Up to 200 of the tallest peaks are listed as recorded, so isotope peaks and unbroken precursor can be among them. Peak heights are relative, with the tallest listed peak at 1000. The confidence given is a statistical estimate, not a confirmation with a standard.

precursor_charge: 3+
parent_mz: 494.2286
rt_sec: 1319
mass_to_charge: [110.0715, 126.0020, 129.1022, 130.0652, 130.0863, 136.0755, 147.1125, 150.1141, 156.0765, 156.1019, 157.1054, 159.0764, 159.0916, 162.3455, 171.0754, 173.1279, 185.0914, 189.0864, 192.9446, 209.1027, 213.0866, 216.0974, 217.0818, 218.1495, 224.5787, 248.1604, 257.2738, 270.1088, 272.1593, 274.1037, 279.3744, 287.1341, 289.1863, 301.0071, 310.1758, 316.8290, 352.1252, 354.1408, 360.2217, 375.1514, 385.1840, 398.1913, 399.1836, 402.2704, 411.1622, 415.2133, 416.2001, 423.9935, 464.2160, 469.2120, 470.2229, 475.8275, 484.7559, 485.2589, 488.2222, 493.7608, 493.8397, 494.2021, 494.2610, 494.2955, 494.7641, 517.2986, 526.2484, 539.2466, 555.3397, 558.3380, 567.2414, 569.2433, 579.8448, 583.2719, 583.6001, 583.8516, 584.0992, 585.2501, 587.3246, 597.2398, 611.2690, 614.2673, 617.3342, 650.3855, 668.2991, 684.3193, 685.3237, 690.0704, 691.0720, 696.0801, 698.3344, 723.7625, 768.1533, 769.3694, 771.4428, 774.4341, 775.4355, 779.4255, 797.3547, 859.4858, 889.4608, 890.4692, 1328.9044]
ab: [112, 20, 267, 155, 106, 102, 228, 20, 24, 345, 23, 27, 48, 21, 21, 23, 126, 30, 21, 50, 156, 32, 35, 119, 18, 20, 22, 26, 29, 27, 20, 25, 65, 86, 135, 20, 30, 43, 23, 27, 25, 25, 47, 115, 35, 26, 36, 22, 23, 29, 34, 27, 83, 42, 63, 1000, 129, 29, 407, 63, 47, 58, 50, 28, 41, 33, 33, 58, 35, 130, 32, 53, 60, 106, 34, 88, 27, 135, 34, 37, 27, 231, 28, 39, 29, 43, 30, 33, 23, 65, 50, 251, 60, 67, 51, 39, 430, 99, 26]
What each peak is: {"147.1125": "y1", "310.1758": "y2", "526.2484": "y4", "583.2719": "y5", "684.3193": "y6", "217.0818": "b2", "354.1408": "b3", "411.1622": "b4", "597.2398": "b5", "797.3547": "b6", "399.1836": "b6(2+)", "129.1022": "y1-H2O", "130.0863": "y1-NH3", "469.2120": "b8-H2O(2+)", "189.0864": "a2", "569.2433": "a5", "488.2222": "p-H2O(3+)", "274.1037": "int GSE", "375.1514": "int TGSE", "110.0715": "imm H", "136.0755": "imm Y", "159.0916": "imm W", "685.3237": "y6 M+1"}
What it could be: {"SEHGWK[+72.0211]TGSEYK": "good, 90%"}
Chemical formula: C65H93N17O23 | Error: +0.6 ppm | Cleavages seen: 9 of 11 | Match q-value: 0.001 | Protein match: Vitellogenin-1 (LOC113202497, A0A6J1RUH2) | Termini: one end was not made by the enzyme

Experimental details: organism=Frankliniella sp. BIOUG14947-G11. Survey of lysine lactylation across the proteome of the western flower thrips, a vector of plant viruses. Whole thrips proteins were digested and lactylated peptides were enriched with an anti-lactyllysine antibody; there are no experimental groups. enzyme=trypsin. Setup: Q Exactive HF, HCD.